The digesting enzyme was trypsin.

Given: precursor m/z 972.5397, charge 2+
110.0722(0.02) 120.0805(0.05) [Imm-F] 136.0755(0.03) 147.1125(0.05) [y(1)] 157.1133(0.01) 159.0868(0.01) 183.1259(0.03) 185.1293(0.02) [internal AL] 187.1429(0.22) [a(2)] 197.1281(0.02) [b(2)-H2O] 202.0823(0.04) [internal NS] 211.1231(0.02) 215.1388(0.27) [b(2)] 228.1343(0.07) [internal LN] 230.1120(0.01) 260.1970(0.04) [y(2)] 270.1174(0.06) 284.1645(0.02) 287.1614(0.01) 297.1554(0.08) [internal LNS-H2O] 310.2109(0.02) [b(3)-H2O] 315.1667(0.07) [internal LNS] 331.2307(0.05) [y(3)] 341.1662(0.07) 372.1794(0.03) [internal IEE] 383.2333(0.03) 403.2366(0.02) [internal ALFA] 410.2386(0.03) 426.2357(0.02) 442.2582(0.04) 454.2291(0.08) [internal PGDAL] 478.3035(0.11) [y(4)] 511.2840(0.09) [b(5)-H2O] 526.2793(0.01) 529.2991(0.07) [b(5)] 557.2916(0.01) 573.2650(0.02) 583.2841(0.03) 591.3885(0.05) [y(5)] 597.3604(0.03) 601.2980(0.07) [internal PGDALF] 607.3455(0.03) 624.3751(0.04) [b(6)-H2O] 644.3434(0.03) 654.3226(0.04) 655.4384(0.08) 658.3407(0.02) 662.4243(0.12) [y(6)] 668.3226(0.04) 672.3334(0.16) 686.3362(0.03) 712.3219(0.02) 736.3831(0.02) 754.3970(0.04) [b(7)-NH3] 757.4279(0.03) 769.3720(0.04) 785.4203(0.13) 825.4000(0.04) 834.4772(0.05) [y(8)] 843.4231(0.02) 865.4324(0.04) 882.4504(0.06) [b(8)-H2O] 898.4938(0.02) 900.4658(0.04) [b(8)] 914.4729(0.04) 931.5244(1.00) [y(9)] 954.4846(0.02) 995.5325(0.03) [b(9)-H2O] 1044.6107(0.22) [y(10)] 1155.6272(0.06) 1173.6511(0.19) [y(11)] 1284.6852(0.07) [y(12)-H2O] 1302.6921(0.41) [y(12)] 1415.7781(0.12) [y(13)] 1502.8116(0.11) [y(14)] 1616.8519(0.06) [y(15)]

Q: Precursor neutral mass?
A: From (m/z − 1.00728) × 2 we get 1943.065 Da.

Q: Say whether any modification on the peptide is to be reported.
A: No, none.

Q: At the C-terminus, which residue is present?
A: K, lysine.

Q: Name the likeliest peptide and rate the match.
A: TLLNSIEELPGDALFAIK - 99%

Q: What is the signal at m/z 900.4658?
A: Peak m/z 900.4658 -> b(8): the first 8 residues (TLLNSIEE), charge 1+.